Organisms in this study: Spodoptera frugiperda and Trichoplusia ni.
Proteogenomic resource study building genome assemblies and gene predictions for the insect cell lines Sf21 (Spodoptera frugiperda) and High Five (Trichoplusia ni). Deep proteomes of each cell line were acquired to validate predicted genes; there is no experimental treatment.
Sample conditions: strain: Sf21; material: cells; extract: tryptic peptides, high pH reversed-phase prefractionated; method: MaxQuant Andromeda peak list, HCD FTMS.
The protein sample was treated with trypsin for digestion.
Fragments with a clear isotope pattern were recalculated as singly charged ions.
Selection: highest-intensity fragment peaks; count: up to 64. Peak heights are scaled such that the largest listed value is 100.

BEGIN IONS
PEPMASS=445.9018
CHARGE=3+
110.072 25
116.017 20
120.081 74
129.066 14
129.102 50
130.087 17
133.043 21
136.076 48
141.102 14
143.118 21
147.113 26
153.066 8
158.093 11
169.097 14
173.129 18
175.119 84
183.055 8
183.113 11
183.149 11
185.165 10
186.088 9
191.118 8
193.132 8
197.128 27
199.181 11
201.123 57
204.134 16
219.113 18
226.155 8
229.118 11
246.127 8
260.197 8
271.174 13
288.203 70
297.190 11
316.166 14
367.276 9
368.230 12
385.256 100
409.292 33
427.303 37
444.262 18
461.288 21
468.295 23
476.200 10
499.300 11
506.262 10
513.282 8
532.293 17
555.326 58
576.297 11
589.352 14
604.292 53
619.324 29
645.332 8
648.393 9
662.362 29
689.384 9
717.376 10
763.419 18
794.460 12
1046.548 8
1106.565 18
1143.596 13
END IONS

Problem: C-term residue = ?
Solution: R, arginine.

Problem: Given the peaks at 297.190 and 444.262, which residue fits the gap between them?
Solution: The distance between the peaks is 147.072, which fits the residue mass of phenylalanine (F), 147.068.

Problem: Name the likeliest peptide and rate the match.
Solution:
- KPAFC(cam)ISM(ox)PLR: 0.99

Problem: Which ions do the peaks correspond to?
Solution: 120.081 = imm F | 133.043 = imm C(cam) | 158.093 = y1-NH3+ | 175.119 = y1+ | 193.132 = y3++ | 226.155 = b2+ | 271.174 = y2-NH3+ | 288.203 = y2+ | 297.190 = b3+ | 316.166 = internal PAF | 368.230 = y3-NH3+ | 385.256 = y3+ | 444.262 = b4+ | 468.295 = y4-CH4SO+ | 476.200 = internal PAFC(cam) | 532.293 = y4+ | 555.326 = y5-CH4SO+ | 576.297 = a5+ | 604.292 = b5+ | 619.324 = y5+ | 689.384 = a6+ | 717.376 = b6+ | 1046.548 = y9-CH4SO+ | 1143.596 = y10-CH4SO+

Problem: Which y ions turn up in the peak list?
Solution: y1, y2, y3, y4 and y5.

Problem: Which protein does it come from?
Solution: Probable Ufm1-specific protease 2 (SFRICE_002349, A0A2H1X1V6, Spodoptera frugiperda), residues 512 to 522 (not unique: other genes encoding it, 2).